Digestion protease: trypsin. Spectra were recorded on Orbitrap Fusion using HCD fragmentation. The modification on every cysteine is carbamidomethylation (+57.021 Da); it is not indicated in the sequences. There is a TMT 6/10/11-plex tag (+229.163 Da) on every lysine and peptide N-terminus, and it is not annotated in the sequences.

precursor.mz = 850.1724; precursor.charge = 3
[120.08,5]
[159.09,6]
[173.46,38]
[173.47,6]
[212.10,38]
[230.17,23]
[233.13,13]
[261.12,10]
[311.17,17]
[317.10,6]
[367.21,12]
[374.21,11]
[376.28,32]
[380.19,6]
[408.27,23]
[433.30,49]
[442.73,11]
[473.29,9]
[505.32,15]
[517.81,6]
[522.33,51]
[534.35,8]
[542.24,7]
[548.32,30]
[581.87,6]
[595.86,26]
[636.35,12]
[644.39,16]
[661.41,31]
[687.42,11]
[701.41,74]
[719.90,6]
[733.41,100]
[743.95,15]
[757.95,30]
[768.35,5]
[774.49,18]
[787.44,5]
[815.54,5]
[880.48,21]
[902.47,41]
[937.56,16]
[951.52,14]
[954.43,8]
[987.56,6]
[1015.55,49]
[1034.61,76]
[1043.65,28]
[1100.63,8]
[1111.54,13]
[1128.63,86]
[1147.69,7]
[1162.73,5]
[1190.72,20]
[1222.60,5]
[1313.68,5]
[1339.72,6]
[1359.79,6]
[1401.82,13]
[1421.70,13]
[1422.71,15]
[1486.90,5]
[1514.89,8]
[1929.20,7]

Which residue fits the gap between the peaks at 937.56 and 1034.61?
A residue mass of 97.05, that of proline (P), matches the observed gap of 97.05.

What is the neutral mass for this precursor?
2547.495 Da, where the mass equals 3 times (m/z − 1.00728).

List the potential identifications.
{"KLDLDFPNLPYLLDGK": "99%"}

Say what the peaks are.
- 120.08: F immonium
- 212.10: internal PN
- 230.17: intact tag
- 233.13: internal PY-CO
- 261.12: internal PY
- 374.21: internal LPY
- 376.28: y1+
- 408.27: b3++
- 433.30: y2+
- 517.81: y7++
- 522.33: b5++
- 548.32: y3+
- 595.86: b6++
- 644.39: b7++
- 661.41: y4+
- 701.41: b8++
- 757.95: b9++
- 774.49: y5+
- 815.54: b3+
- 937.56: y6+
- 1034.61: y7+
- 1043.65: b5+
- 1147.69: y8+
- 1162.73: a6+
- 1190.72: b6+
- 1401.82: b8+
- 1486.90: a9+
- 1514.89: b9+

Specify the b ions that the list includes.
b3, b5, b6, b7, b8 and b9.

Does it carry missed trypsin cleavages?
Cleavage was missed after K1, for a total of 1.

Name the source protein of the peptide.
Glutathione S-transferase Mu 3 (GSTM3, P21266), residues 56 to 71.